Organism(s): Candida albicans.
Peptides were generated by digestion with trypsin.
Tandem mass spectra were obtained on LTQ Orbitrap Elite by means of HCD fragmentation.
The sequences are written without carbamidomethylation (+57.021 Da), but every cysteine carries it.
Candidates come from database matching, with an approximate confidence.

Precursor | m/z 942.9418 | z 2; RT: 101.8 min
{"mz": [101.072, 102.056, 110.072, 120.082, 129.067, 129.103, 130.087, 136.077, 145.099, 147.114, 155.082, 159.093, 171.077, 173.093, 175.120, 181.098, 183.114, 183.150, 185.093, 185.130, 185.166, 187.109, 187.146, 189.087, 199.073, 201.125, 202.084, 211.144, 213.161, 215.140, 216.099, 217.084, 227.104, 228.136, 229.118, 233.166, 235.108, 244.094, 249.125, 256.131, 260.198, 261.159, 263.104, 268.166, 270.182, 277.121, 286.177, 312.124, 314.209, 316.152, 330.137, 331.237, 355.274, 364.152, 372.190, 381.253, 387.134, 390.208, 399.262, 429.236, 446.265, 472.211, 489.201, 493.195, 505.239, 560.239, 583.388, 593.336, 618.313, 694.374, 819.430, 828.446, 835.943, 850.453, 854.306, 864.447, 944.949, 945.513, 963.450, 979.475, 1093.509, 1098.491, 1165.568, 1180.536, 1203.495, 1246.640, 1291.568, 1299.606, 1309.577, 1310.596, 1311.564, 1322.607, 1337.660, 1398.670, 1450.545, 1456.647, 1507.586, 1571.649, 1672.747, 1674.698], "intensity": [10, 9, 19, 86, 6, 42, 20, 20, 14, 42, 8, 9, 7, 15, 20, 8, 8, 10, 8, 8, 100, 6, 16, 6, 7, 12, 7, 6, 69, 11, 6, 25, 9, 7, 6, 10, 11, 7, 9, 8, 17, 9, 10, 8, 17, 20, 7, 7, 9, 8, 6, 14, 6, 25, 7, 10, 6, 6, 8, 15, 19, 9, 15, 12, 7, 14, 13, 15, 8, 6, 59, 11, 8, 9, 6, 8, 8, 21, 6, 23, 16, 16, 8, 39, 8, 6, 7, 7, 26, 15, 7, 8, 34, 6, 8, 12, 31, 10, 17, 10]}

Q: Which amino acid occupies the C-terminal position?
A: It is lysine (K).

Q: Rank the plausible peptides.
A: IVTDFESNCPEFDAIK
Estimated confidence: high

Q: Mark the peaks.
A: Imm-E 102.056, Imm-F 120.082, y1-H2O 129.103, y1-NH3 130.087, y1 147.114, internal VT-H2O 183.114, internal AI 185.130, a2 185.166, internal TD-CO 189.087, internal TD-H2O 199.073, internal VT 201.125, internal SN 202.084, b2 213.161, internal TD 217.084, internal PE 227.104, internal DF-CO 235.108, internal FE-CO 249.125, y2 260.198, internal DF 263.104, internal FE 277.121, b3 314.209, internal VTD 316.152, y3 331.237, internal TDF 364.152, internal CPE 387.134, b4 429.236, y4 446.265, internal PEFD 489.201, internal TDFE 493.195, internal PEFDA 560.239, y5 593.336, y7 819.430, y8 979.475, y9 1093.509, y10 1180.536, y11-H2O 1291.568, y11 1309.577, y12 1456.647, y14 1672.747